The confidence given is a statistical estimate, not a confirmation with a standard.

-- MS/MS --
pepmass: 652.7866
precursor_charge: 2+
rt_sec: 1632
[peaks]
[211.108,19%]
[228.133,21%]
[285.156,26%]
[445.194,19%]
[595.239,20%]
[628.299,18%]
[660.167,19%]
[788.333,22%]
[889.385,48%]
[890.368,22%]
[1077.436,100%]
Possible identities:
1. VQGMTC(+57.02)GHC(+57.02)VR: 99%
PTMs: carbamidomethylation on C6 and carbamidomethylation on C9 | Precursor mass error: +0.2 ppm | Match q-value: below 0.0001 | Precursor neutral mass: 1303.559 Da | Order not shown by the fragments: V1-Q2, G7-R11
Assignments: {"y5+": 628.30, "y6+": 788.33, "y7+": 889.39, "y7++": 445.19, "y9+": 1077.44, "b2+": 228.13, "b3+": 285.16, "b2-NH3+": 211.11}

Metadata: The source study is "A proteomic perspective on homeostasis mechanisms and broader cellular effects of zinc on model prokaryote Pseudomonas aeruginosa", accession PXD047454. Sample origin: Pseudomonas aeruginosa PAO1. Cell pellets lysed in HEPES/SDS, benzonase, DTT/iodoacetamide, magnetic bead (SP3-like) clean-up, trypsin digestion; C18 nanoLC 240-min gradient on Q Exactive, DDA top10 and DIA 24 m/z windows. Experimental condition: material: cells; medium: M9 minimal medium; time: 16 h (mid-log phase). Cleavage enzyme: trypsin. Instrument for these spectra: Q Exactive.